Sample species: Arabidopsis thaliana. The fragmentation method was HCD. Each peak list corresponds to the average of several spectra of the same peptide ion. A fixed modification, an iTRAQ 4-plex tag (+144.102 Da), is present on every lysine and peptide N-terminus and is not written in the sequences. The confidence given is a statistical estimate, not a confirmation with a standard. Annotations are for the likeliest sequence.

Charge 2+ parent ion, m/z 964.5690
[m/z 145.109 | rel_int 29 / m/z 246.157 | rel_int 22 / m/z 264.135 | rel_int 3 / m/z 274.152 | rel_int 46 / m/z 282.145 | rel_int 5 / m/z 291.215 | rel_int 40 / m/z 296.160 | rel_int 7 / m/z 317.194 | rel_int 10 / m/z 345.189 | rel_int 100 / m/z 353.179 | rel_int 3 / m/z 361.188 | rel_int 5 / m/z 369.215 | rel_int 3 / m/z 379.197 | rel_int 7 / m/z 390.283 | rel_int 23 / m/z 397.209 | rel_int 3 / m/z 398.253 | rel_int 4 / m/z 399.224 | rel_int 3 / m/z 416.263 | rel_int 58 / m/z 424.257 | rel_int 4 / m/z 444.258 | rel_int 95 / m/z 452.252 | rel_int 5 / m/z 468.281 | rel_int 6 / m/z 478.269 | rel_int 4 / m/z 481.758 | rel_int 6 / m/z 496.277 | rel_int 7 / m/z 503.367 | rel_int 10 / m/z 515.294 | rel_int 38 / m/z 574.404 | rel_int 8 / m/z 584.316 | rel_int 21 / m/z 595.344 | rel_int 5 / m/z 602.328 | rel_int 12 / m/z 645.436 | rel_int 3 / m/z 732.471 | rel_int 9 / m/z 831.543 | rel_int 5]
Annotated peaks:
* 291.215 = y1 +K
* 390.283 = y2 +V
* 503.367 = y3 +L
* 574.404 = y4 +A
* 645.436 = y5 +A
* 732.471 = y6 +S
* 831.543 = y7 +V
* 274.152 = b1 +E
* 345.189 = b2 +A
* 444.258 = b3 +V
* 515.294 = b4 +A
* 602.328 = b5 +S
* 584.316 = b5-H2O
* 246.157 = a1
* 317.194 = a2
* 416.263 = a3
* 264.135 = internal SPP-H2O
* 282.145 = internal SPP
* 296.160 = internal PPT
* 353.179 = internal ASPP
* 397.209 = internal PPTT
* 399.224 = internal PTTV
* 496.277 = internal PPTTV
* 595.344 = internal PPTTVV
* 145.109 = whole tag
Candidate: EAVASPPTTVVSAALVK
Confidence: 0.99
Modifications: only the fixed ones
Calculated mass: 1927.1234 Da
Bonds covered: 12 of 16
Protein match: Polyprotein of EF-Ts, chloroplastic (PETs, Q9SZD6)
Protein positions: 747-763
Protein's organism: Arabidopsis thaliana
Order taken from the database: P6-V10